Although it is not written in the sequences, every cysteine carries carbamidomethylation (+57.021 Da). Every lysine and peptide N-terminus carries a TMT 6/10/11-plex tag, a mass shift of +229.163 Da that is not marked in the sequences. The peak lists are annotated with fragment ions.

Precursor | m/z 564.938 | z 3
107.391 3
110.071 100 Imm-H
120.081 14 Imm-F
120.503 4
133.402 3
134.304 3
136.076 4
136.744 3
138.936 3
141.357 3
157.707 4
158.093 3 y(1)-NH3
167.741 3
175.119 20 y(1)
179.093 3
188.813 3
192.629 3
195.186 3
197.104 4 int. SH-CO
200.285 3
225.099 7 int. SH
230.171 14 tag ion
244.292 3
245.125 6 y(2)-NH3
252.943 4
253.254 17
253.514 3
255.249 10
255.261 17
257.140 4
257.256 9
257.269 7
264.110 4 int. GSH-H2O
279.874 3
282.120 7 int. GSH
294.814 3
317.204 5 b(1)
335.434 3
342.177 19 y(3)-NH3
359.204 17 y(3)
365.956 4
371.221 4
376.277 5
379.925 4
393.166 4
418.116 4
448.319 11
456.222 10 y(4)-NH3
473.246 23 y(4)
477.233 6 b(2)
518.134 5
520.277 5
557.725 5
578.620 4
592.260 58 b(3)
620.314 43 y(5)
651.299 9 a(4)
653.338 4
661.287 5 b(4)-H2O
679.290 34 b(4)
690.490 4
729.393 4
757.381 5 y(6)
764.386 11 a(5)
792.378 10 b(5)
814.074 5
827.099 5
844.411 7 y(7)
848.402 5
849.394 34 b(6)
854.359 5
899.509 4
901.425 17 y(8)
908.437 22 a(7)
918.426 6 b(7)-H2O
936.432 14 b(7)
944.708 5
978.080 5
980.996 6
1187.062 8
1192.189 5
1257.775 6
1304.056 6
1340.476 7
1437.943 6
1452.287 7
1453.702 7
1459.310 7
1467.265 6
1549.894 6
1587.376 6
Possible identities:
1) SCDSLGSHFNPSR (prob. 99%)
Modified residues: only the fixed ones; Monoisotopic mass: 1691.7889 Da; Intensity explained: 63%; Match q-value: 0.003; Termini: one end was not made by the enzyme; Order not shown by the fragments: P11-S12

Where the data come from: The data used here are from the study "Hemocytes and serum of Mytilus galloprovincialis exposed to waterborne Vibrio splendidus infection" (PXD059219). The biological material was derived from Mytilus galloprovincialis. Digested with trypsin. Measured on LTQ Orbitrap Elite.